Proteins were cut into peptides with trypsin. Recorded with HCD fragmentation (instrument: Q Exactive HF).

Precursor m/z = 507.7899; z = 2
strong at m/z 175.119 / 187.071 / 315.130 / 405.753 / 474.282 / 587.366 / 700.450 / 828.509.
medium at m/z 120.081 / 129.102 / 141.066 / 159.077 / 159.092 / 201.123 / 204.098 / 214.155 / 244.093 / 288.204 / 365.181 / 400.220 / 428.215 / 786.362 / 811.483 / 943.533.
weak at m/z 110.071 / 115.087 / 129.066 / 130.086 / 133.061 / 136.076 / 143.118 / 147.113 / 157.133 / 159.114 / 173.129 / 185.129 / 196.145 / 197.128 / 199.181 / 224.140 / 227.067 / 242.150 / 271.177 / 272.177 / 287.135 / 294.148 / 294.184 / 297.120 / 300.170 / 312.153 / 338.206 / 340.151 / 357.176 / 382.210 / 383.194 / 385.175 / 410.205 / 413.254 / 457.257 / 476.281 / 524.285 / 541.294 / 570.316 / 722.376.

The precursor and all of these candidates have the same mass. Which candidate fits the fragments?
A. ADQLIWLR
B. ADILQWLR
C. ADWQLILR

Answer: A
Totals of matched b and y ions: 12 for A, 7 for B and 5 for C.

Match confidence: high, 99%
Peak annotations: 159.077 -> a2 | 159.092 -> Imm-W | 175.119 -> y1 | 187.071 -> b2 | 214.155 -> int(QL-CO) | 242.150 -> int(QL) | 244.093 -> int(DQ) | 271.177 -> y2-NH3 | 272.177 -> int(IW-CO) | 287.135 -> a3 | 288.204 -> y2 | 294.184 -> y4++ | 297.120 -> b3-H2O | 300.170 -> int(IW) | 315.130 -> b3 | 357.176 -> int(DQL) | 400.220 -> a4 | 410.205 -> b4-H2O | 413.254 -> int(LIW) | 428.215 -> b4 | 457.257 -> y3-NH3 | 474.282 -> y3 | 541.294 -> b5 | 587.366 -> y4 | 700.450 -> y5 | 811.483 -> y6-NH3 | 828.509 -> y6 | 943.533 -> y7